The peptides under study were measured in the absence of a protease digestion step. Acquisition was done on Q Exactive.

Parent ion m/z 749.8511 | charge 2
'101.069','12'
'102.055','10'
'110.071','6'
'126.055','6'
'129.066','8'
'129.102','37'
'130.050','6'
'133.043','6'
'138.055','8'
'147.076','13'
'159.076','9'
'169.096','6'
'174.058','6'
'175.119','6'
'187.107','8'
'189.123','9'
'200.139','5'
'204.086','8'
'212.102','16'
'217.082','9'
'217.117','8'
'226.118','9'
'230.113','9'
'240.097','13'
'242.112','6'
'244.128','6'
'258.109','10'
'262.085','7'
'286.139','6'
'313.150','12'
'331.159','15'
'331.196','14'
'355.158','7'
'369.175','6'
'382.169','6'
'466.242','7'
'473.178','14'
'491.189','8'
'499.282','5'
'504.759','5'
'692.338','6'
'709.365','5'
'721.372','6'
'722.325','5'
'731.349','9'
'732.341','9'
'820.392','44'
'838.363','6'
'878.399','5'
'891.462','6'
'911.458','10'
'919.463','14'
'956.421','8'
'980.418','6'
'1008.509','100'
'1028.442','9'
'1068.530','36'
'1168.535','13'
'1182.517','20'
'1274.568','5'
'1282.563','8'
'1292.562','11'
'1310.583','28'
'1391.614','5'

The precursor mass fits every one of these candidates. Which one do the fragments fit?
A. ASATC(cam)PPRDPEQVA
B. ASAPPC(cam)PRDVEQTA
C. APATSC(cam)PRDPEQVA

Answer: A (ASATC(cam)PPRDPEQVA).

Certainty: 0.99
Fragment annotation: 1008.51 [y9+] | 1310.58 [b12+] | 1182.52 [b11+] | 212.10 [b3-H2O+] | 331.16 [b4+] | 473.18 [b5-H2O+] | 1168.54 [y10+] | 313.15 [b4-H2O+] | 101.07 [imm Q] | 1292.56 [b12-H2O+] | 102.06 [imm E] | 911.46 [y8+] | 189.12 [y2+] | 230.11 [b3+] | 159.08 [b2+] | 956.42 [b9+] | 491.19 [b5+] | 355.16 [int PEQ] | 466.24 [int PPRD] | 133.04 [imm C(cam)] | 692.34 [int PPRDPE] | 504.76 [y9++] | 1391.61 [b13-H2O+]